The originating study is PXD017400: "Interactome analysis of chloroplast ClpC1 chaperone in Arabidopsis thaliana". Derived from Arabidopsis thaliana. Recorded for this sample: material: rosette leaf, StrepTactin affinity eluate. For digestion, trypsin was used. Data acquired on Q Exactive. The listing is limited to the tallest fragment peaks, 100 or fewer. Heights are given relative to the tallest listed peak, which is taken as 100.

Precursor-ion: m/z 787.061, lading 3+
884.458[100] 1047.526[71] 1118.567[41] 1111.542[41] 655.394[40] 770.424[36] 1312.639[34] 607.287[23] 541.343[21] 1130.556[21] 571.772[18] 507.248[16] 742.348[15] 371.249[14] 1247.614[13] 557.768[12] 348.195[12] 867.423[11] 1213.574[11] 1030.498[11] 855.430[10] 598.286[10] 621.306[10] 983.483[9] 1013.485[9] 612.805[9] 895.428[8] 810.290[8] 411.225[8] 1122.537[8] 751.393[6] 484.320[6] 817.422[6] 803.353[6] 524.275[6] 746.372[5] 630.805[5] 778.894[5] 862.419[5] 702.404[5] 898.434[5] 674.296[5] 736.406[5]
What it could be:
1. VPEALKNSTGDEAYNDNGLVPR	high, 90%
Modified residues: none; Bond coverage: 10 of 21; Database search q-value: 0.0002; Neutral mass: 2358.161 Da
Marked peaks: 371.249 y3, 484.320 y4, 541.343 y5, 655.394 y6, 770.424 y7, 884.458 y8, 1047.526 y9, 524.275 y9++, 1118.567 y10, 1247.614 y11, 1130.556 y21++, 621.306 b12++, 1312.639 b13, 867.423 y8-NH3, 1030.498 y9-NH3, 411.225 b8-H2O++, 612.805 b12-NH3++